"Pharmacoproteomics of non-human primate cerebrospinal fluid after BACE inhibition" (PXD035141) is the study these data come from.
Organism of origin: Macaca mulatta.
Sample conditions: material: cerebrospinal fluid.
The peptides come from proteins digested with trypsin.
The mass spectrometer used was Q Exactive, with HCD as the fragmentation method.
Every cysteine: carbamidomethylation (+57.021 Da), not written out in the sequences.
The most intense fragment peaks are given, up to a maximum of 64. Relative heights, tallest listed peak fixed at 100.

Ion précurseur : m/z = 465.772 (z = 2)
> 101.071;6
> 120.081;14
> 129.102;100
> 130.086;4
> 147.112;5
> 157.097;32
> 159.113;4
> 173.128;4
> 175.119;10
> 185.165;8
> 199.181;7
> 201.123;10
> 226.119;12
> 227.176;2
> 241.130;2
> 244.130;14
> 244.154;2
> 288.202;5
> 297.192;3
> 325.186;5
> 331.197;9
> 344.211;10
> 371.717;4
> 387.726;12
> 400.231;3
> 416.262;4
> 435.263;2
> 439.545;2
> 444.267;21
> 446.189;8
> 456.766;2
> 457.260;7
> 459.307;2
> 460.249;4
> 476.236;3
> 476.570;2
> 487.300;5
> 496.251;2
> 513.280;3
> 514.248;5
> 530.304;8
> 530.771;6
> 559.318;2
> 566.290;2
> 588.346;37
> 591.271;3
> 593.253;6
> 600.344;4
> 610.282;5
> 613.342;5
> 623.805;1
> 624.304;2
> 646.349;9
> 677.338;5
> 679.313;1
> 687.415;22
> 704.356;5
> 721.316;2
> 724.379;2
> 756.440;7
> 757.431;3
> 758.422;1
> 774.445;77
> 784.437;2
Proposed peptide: [Carbamyl]-ISVTRPSK (confidence 0.80)
Marked peaks: a1 at 129.102, y1-17 at 130.086, y1 at 147.112, b1 at 157.097, int. VT-28 at 173.128, int. VT at 201.123, b2-18 at 226.119, b2 at 244.130, y4(2+) at 244.154, b3-18 at 325.186, y3 at 331.197, y6(2+) at 344.211, y7(2+) at 387.726, prec-18(2+) at 456.766, prec-17(2+) at 457.260, y4 at 487.300, y5 at 588.346, b5 at 600.344, y6 at 687.415, y7-18 at 756.440, y7 at 774.445, b7 at 784.437